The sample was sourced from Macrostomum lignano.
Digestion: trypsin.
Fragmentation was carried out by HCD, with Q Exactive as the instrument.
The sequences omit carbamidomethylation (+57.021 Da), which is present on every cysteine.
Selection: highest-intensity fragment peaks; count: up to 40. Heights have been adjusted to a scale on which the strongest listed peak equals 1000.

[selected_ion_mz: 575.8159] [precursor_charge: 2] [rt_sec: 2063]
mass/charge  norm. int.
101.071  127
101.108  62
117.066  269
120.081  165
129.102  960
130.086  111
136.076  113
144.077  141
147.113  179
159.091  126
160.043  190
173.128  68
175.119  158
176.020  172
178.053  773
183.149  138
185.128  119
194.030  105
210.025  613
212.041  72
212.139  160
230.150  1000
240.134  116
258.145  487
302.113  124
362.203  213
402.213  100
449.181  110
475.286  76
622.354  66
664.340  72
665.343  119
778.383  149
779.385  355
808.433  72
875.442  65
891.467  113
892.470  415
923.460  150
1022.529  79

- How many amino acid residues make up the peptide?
  Length: 9 residues.

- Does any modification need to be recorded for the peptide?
  No modification to report.

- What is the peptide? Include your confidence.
  - KVDWFLSQK (secure)

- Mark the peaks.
  101.071: imm Q; 101.108: a_1; 120.081: imm F; 129.102: y_1-H2O; 130.086: y_1-NH3; 147.113: y_1; 159.091: imm W; 258.145: y_2-NH3; 362.203: y_3; 449.181: int. DWF; 475.286: y_4; 622.354: y_5; 808.433: y_6; 923.460: y_7; 1022.529: y_8

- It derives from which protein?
  VWFD domain-containing protein (A0A1I8H5S9), residues 1692 to 1700 (not unique: other genes encoding it, 3).

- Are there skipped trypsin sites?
  1 (after K1).

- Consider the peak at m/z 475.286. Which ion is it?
  The ion at m/z 475.286 is y_4, corresponding to the last 4 residues (LSQK), charge 1+.

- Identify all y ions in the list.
  y1, y3, y4, y5, y6, y7 and y8.